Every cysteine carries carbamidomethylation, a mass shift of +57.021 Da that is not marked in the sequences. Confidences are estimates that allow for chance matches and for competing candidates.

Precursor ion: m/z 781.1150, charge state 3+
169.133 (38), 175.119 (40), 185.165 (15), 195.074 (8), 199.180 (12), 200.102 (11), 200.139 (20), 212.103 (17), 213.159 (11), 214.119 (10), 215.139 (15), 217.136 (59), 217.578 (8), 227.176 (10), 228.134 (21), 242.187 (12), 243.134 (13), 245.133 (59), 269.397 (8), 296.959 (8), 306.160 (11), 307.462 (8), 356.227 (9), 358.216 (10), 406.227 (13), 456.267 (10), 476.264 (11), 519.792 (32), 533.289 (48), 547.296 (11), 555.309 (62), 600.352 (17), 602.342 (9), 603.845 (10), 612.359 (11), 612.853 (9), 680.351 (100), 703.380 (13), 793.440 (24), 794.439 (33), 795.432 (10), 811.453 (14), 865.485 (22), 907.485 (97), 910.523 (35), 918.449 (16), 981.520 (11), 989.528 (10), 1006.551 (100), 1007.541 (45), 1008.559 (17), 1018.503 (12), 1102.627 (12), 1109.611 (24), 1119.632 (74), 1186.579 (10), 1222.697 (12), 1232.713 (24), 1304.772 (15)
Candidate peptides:
#1 LMLKNPNVQAILVNIFGGIMR	near certain, 99%
Elemental formula: C106H181N29O26S2; Precursor mass error: +2.5 ppm; Share of listed intensity explained: 76%; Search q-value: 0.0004; Species: Cupriavidus metallidurans; Neutral mass: 2340.323 Da; Order not fixed by the main ion series: L1-M2, K4-N5, P6-N7, G18-I19
Fragment assignments:
m/z 175.119: y(1)
m/z 185.165: internal LV-CO
m/z 199.180: internal IL-CO
m/z 200.102: internal QA
m/z 200.139: internal VQ-CO
m/z 212.103: internal NP
m/z 213.159: internal LV
m/z 214.119: internal NV
m/z 217.136: a(2)
m/z 227.176: internal IL
m/z 228.134: internal VQ
m/z 242.187: internal LK
m/z 245.133: b(2)
m/z 306.160: y(2)
m/z 356.227: internal LKN
m/z 358.216: b(3)
m/z 406.227: b(7) 2+
m/z 476.264: y(4)
m/z 519.792: b(9) 2+
m/z 533.289: y(5)
m/z 555.309: b(10) 2+
m/z 600.352: b(5)
m/z 680.351: y(6)
m/z 793.440: y(7)
m/z 794.439: b(7)-NH3
m/z 811.453: b(7)
m/z 907.485: y(8)
m/z 910.523: b(8)
m/z 989.528: y(9)-NH3
m/z 1006.551: y(9)
m/z 1102.627: y(10)-NH3
m/z 1109.611: b(10)
m/z 1119.632: y(10)
m/z 1222.697: b(11)
m/z 1232.713: y(11)

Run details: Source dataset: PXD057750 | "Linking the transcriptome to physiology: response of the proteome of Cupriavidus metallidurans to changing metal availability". Source species: Cupriavidus metallidurans CH34. Experimental condition: medium: Tris-buffered mineral salt medium with sodium gluconate. Protease used: trypsin. Run on Orbitrap Exploris 480, fragmented with HCD.